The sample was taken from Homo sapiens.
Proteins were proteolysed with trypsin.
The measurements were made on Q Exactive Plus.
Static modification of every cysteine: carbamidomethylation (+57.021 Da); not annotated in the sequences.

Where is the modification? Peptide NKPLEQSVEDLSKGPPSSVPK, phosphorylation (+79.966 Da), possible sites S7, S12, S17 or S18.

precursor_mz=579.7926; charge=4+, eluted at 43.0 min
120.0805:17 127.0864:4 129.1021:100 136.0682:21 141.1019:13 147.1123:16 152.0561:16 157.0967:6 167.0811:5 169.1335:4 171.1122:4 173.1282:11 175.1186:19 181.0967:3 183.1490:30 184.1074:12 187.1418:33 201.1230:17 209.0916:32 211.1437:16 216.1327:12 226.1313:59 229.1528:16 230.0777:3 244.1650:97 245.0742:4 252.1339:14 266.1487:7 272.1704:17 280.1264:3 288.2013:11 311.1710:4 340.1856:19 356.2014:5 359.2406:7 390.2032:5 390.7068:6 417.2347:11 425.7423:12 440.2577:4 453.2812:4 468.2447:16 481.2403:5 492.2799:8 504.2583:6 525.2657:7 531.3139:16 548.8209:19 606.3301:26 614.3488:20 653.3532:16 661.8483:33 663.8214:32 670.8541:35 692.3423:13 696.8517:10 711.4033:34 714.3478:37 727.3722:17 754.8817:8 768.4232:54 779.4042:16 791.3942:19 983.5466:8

The modification lies on S7, hence NKPLEQS[Phospho]VEDLSKGPPSSVPK. Localization to S7 is in line with y11++ at 548.8209, y12++ at 606.3301 and y13++ at 670.8541; localization to S12 is not. It is S7, and not S17, that fits y13++ at 670.8541, y7 at 711.4033 and y8 at 768.4232. The signal assigned to y13++ at 670.8541, y7 at 711.4033 and y8 at 768.4232 is compatible with S7 and not with S18.

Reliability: secure
Labelled peaks: 147.1123 -> y1, 244.1650 -> y2, 614.3488 -> y6, 711.4033 -> y7, 356.2014 -> y7++, 768.4232 -> y8, 983.5466 -> y10, 492.2799 -> y10++, 548.8209 -> y11++, 606.3301 -> y12++, 670.8541 -> y13++, 453.2812 -> b4, 129.1021 -> y1-H2O, 661.8483 -> y13-H2O++, 779.4042 -> b7-H3PO4, 390.2032 -> b7-H3PO4++, 504.2583 -> b9-H3PO4++, 252.1339 -> int(GPP), 340.1856 -> int(PLE), 468.2447 -> int(PLEQ)